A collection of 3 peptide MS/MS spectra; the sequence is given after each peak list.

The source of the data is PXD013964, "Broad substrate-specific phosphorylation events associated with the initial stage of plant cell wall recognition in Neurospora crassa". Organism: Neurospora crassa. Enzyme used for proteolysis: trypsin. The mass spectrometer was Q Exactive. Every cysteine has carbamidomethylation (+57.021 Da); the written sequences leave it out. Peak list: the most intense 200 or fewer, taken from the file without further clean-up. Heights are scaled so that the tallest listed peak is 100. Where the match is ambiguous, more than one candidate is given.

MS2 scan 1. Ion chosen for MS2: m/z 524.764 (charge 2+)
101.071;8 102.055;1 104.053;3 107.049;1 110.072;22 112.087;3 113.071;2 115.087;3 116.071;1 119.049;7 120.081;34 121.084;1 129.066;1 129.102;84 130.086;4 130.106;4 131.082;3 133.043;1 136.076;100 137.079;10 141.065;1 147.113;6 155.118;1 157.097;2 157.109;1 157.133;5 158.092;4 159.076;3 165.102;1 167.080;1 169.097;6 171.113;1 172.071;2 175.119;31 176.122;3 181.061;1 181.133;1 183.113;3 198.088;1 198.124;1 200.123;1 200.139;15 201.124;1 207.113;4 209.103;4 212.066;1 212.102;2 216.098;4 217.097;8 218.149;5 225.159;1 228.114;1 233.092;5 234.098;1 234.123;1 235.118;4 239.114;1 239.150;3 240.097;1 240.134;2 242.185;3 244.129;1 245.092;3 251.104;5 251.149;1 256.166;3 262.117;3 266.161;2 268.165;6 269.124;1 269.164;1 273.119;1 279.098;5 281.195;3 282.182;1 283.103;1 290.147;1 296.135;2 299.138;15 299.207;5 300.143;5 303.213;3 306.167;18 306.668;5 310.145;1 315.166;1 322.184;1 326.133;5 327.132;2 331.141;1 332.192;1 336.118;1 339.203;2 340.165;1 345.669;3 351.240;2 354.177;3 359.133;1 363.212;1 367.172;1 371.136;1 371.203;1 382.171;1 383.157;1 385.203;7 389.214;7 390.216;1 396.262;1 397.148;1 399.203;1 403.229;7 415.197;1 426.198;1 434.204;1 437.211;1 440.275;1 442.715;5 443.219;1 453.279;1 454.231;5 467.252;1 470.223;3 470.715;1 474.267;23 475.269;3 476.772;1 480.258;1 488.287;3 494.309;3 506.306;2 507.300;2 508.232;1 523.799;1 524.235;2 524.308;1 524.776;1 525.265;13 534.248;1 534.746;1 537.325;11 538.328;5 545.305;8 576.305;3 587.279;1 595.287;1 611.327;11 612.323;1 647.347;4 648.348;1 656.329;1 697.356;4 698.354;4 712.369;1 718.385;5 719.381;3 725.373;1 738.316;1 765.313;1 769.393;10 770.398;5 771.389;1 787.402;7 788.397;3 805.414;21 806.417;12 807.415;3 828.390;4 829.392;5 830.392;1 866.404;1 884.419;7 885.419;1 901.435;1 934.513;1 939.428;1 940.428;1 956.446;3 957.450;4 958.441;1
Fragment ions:
- y1, 147.113
- y2, 218.149
- y3, 332.192
- y4, 389.214
- y5, 488.287
- y6, 545.305
- y9, 787.402
- y10, 901.435
- b2, 262.117
- y1-H2O, 129.102
- y1-NH3, 130.086
- y2-H2O, 200.139
- y3-NH3, 315.166
- y4-H2O, 371.203
- y7-NH3, 656.329
- y10-NH3, 884.419
- y10-NH3++, 442.715
- b2-NH3, 245.092
- b4-NH3, 359.133
- a2, 234.123
- Q immonium, 101.071
- F immonium, 120.081
- F immonium 13C, 121.084
- y1-H2O 13C, 130.106
- y4 13C, 390.216
- y10-NH3++ 13C, 443.219
- y10-NH3 13C, 885.419
Peptide: FNGGQGVGNAK
Chance of being right: 0.90
Also possible: none in contention

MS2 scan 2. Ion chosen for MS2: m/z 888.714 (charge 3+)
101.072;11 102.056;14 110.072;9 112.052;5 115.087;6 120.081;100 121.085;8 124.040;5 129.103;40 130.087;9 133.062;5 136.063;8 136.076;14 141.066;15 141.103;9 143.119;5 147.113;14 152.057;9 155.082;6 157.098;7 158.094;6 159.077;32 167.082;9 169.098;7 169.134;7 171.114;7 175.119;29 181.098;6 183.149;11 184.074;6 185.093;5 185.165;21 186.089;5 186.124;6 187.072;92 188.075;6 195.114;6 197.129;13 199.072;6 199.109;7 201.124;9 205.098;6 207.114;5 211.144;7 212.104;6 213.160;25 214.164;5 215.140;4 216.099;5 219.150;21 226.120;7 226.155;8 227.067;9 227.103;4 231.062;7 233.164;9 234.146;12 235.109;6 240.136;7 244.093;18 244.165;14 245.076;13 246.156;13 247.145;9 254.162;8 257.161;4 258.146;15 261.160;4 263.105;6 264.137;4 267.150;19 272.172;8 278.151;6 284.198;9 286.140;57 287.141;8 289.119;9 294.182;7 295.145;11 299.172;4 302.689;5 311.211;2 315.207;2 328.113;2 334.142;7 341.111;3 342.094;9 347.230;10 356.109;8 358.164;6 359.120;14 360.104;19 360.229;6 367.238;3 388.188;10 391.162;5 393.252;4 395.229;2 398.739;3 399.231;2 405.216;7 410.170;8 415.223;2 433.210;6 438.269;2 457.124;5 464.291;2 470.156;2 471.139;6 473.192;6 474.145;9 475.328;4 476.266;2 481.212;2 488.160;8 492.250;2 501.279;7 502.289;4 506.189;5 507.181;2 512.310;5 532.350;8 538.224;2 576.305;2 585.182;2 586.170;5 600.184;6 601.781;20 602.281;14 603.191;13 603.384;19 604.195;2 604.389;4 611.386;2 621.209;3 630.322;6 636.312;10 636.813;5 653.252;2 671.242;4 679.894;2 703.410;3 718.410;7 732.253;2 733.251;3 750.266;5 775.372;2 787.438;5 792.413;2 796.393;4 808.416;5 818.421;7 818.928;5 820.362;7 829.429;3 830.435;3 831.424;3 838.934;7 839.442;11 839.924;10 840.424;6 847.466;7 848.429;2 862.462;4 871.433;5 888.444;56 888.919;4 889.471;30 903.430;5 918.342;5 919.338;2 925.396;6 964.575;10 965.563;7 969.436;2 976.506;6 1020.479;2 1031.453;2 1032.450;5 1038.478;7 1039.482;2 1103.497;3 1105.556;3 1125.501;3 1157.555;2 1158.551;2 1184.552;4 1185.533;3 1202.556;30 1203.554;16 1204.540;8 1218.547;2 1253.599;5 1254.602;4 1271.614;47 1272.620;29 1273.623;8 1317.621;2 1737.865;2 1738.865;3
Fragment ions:
- y1, 147.113
- y2, 234.146
- y3, 347.230
- y4, 475.328
- y5, 532.350
- y6, 603.384
- y7, 718.410
- y8, 847.466
- y9, 976.506
- y10, 1105.556
- b2, 187.072
- b3, 286.140
- b4, 433.210
- y1-H2O, 129.103
- y1-NH3, 130.087
- y8-H2O++, 415.223
- y12-H3PO4, 1271.614
- y12-H3PO4++, 636.312
- a2, 159.077
- a3, 258.146
- a4, 405.216
- internal DAG, 244.093
- internal AGK, 257.161
- internal DDE-H2O, 342.094
- internal DEI, 358.164
- internal DQD, 359.120
- internal DDE, 360.104
- internal FDQ, 391.162
- internal FFD, 410.170
- internal DDEI, 473.192
- internal DQDD, 474.145
- internal FDQD, 506.189
- Q immonium, 101.072
- E immonium, 102.056
- F immonium, 120.081
- F immonium 13C, 121.085
- b2 13C, 188.075
- b3 13C, 287.141
- y6 13C, 604.389
- y12-H3PO4++ 13C, 636.813
- y12-H3PO4 13C, 1272.620
- y12-H3PO4 13C2, 1273.623
Peptide: GEVFFDQDDEIPS(ph)EEEDAGKLSK
Chance of being right: 0.99
Also possible: none in contention

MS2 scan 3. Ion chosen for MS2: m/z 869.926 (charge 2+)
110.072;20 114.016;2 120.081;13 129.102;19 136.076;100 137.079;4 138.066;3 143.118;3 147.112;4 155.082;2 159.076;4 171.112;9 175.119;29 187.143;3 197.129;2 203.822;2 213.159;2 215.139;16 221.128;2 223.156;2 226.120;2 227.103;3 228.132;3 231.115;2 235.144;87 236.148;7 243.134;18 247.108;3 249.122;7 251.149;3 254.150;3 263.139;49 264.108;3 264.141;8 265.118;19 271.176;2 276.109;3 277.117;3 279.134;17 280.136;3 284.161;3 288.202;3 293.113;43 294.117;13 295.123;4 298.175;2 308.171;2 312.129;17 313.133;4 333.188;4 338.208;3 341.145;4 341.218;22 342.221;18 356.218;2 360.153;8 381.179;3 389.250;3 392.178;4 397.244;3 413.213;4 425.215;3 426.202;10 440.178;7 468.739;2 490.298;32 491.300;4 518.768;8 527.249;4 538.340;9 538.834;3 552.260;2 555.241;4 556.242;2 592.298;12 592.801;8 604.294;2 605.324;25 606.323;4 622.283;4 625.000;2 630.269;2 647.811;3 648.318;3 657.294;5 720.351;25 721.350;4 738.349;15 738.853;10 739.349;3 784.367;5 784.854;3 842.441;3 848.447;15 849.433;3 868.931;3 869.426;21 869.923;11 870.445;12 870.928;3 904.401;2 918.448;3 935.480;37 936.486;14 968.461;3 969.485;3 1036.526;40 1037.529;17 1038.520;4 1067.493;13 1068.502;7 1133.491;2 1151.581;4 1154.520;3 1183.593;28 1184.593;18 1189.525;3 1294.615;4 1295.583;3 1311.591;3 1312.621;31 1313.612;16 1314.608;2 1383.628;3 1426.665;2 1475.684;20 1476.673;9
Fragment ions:
- y1, 175.119
- y2, 288.202
- y3, 389.250
- y4, 490.298
- y5, 605.324
- y6, 720.351
- y7, 848.447
- y8, 935.480
- y9, 1036.526
- y9++, 518.768
- y10, 1183.593
- y10++, 592.298
- y11, 1312.621
- y12, 1475.684
- y12++, 738.349
- b2, 263.139
- b3, 426.202
- b4, 555.241
- y2-NH3, 271.176
- y8-NH3, 918.448
- y11-H2O, 1294.615
- y11-H2O++, 647.811
- a2, 235.144
- a4, 527.249
- internal TI-CO, 187.143
- internal TI-H2O, 197.129
- internal TI, 215.139
- internal FT-CO, 221.128
- internal FT, 249.122
- internal YE-CO, 265.118
- internal EF, 277.117
- internal YE, 293.113
- internal VYE, 392.178
- internal YEF, 440.178
- F immonium, 120.081
- Y immonium, 136.076
- Y immonium 13C, 137.079
- a2 13C, 236.148
- b2 13C, 264.141
- internal YE 13C, 294.117
- internal YE 13C2, 295.123
- y4 13C, 491.300
- b4 13C, 556.242
- y10++ 13C, 592.801
- y5 13C, 606.323
- y11-H2O++ 13C, 648.318
- y6 13C, 721.350
- y12++ 13C, 738.853
- y12++ 13C2, 739.349
- y8 13C, 936.486
- y9 13C, 1037.529
- y10 13C, 1184.593
Peptide: YVYEFTSKDDTTIR isolated at M+1
Chance of being right: 0.90
Also possible: none in contention